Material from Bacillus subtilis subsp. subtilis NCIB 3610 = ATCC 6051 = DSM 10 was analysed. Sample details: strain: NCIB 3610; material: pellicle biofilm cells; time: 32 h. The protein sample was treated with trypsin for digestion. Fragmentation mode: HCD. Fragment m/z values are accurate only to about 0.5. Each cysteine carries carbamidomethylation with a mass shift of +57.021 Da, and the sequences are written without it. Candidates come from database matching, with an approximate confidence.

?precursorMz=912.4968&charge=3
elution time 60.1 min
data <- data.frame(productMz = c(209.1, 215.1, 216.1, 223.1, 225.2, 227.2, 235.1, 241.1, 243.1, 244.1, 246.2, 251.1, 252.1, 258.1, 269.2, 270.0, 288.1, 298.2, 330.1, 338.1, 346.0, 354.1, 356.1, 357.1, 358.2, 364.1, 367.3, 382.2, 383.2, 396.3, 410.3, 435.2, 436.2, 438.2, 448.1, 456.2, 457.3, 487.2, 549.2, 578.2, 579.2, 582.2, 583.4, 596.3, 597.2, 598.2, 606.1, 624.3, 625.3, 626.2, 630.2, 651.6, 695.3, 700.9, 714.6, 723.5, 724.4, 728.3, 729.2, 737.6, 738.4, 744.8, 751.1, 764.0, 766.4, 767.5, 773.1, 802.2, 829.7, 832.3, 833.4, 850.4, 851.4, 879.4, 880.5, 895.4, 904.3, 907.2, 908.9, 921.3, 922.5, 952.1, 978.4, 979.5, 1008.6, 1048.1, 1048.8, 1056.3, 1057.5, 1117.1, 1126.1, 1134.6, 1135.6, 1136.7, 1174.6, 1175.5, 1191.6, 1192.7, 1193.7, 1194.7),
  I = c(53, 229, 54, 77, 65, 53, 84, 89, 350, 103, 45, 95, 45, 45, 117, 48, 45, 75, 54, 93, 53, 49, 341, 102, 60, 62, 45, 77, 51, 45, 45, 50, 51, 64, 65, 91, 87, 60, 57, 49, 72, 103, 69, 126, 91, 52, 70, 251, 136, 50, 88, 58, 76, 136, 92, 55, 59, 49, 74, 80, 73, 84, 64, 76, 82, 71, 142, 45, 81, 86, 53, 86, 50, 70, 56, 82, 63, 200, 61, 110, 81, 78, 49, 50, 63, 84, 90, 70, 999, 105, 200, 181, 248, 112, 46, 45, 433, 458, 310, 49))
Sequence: EIIMHPISSAIGSHAGPGTLAIFFLR
Posterior probability: 99%
Elemental formula: C126H199N33O33S
Monoisotopic mass: 2734.4629 Da
Precursor error: +2.1 ppm
Protein: DegV domain-containing protein YitS (yitS, P70945)
Location: 257-282
Neutral mass: 2734.469 Da
Stretches of unproven order: E1-I2, P6-S8, S9-I11, G12-S13, H14-A15, G18-T19, L25-R26
Assignments: 215.1 = a2, 243.1 = b2, 288.1 = y2, 338.1 = b3-H2O, 356.1 = b3, 357.1 = b3 isotope, 435.2 = y3, 487.2 = b4, 582.2 = y4, 596.3 = y11++ or a5, 624.3 = b5, 695.3 = y5, 700.9 = y13++, 766.4 = y6, 773.1 = b15++, 850.4 = b17++, 879.4 = y7, 921.3 = b8, 922.5 = b8 isotope, 1134.6 = y10, 1191.6 = y11, 1192.7 = b11, 1193.7 = b11 isotope